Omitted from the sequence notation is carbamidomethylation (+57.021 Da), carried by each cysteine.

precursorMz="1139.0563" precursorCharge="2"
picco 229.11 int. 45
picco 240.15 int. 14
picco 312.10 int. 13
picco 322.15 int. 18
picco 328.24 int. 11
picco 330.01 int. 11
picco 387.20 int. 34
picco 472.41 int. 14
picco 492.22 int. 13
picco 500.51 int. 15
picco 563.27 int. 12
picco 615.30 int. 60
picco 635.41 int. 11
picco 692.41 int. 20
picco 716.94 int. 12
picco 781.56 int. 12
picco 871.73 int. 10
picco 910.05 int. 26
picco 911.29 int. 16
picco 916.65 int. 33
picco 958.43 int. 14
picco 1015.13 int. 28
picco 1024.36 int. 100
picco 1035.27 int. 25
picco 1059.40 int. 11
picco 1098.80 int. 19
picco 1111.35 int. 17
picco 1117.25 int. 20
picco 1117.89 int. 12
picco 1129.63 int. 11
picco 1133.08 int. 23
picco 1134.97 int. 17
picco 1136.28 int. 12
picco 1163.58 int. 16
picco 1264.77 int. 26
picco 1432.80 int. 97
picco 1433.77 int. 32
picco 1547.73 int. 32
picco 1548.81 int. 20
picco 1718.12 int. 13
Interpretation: TEPMTGIDPATQTELEAAVFR, probability 0.99
PTMs: none | Precursor error: -0.6 ppm | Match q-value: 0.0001 | Order taken from the database: T1-E2, G6-I7, P9-A10, T13-L15, A18-V19, F20-R21
Peak annotations: 322.15: y(2), 328.24: b(3), 492.22: y(4), 563.27: y(5), 692.41: y(6), 716.94: y(13)++, 910.05: y(17)++, 1015.13: y(19)-H2O++, 1024.36: y(19)++, 1035.27: y(9), 1163.58: y(10), 1264.77: y(11), 1432.80: y(13), 1433.77: y(13) iso1, 1547.73: y(14), 1548.81: y(14) iso1, 1718.12: y(16)

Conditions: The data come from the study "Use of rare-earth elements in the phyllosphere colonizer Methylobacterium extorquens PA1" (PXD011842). The sample is from Methylorubrum extorquens PA1. Experimental condition: strain: PA1; material: bacterial cells; setting: in planta (Arabidopsis thaliana phyllosphere). Enzyme used for proteolysis: trypsin. MS/MS on Orbitrap Fusion, fragmentation by HCD. Low-resolution MS/MS; allow 0.5 m/z on fragment masses.